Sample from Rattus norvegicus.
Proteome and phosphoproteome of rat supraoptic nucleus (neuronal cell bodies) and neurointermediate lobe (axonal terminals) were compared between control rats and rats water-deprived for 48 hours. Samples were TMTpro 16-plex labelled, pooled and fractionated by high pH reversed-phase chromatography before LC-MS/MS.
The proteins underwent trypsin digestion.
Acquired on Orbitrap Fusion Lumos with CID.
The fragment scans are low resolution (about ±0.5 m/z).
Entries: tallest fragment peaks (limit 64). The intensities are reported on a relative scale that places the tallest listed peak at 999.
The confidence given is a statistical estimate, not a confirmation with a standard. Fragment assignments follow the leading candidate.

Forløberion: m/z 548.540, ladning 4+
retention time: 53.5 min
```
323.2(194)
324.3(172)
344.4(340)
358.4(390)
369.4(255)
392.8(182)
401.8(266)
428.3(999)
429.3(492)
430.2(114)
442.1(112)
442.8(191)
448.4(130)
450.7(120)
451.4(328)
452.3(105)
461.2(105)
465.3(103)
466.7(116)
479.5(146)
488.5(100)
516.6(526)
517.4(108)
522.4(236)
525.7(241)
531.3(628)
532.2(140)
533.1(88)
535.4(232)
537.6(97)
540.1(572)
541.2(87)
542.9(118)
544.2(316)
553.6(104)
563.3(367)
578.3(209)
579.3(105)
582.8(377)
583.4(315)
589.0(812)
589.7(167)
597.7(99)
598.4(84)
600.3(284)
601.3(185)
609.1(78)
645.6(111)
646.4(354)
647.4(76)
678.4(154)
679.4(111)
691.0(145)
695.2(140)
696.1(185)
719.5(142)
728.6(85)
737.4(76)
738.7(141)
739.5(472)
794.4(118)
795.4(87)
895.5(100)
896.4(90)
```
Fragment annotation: {"y4": 428.3, "y6 +GD": 600.3, "y7 +H": 737.4, "y8 +G": 794.4, "y9 +T": 895.5, "y9^2": 448.4, "y11^2 +PL": 553.6, "b1 +(+304.21)-C(+57.02)": 465.3, "b2 +L": 578.3, "b3^2 +H": 358.4, "b4^2 +S": 401.8, "b5^2 +V": 451.4, "b12^3": 531.3, "b14^3 +GD": 589.0, "y7^2 or y11^3": 369.4, "b2 isotope": 579.3}
Candidates:
#1 (+304.21)-C(+57.02)LHSVGQPLTGHGDPVGR | 99%
Chemical formula: C87[13C]7H152N28[15N]2O28S
Monoisotopic mass: 2190.1289 Da
Cleavages seen: 11 of 17
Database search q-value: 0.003
Measured neutral mass: 2190.131 Da
Order not fixed by the main ion series: G6-Q7, P8-L9, G13-D14, P15-R18